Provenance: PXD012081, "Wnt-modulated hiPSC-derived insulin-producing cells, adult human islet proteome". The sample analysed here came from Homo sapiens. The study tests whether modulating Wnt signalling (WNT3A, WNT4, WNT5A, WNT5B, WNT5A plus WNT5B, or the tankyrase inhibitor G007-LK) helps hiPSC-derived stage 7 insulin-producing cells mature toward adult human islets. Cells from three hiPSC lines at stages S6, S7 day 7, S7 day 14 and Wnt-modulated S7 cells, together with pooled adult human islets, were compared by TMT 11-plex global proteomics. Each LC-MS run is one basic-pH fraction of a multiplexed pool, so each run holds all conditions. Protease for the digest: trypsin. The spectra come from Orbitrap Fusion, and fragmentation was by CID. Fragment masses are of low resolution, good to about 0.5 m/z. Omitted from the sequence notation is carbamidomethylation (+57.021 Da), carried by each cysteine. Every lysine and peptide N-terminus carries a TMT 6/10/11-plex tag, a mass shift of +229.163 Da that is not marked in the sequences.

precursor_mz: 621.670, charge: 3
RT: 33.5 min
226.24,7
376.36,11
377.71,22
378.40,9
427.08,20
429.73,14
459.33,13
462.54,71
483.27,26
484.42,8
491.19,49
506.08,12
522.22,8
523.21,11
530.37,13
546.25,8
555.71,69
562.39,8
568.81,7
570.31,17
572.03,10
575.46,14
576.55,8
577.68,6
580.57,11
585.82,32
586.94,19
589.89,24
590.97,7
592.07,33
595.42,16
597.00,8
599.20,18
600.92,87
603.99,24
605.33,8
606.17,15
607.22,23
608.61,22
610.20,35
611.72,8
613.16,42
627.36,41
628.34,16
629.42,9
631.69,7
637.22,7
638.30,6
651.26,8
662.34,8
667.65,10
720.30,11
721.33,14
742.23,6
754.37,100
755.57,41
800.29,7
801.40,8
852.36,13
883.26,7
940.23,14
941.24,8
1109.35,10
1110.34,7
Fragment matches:
  754.37 y8+
  377.71 y8++
  883.26 y9+ +E
  506.08 y11++ +AG
  459.33 b3+ +GAT
  627.36 b5+ +PA
  852.36 b7+ +PQ
  491.19 b9++ +AG
  555.71 b10++ +E
  603.99 b11++ +P
  546.25 b10-H2O++
  570.31 y6+ or y12++
  628.34 b5+ 13C
Peptide call: GATPAPQAGEPSPGLGAR (prob. 0.90)
Molecular formula: C77[13C]4H132N23[15N]O26 | Calculated monoisotopic mass: 1861.9849 Da | Explained intensity: 32% | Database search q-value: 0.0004 | Species: Homo sapiens | Observed mass: 1861.988 Da | Order not fixed by the main ion series: G1-T3, P4-A5, P6-Q7, A8-G9, S12-R18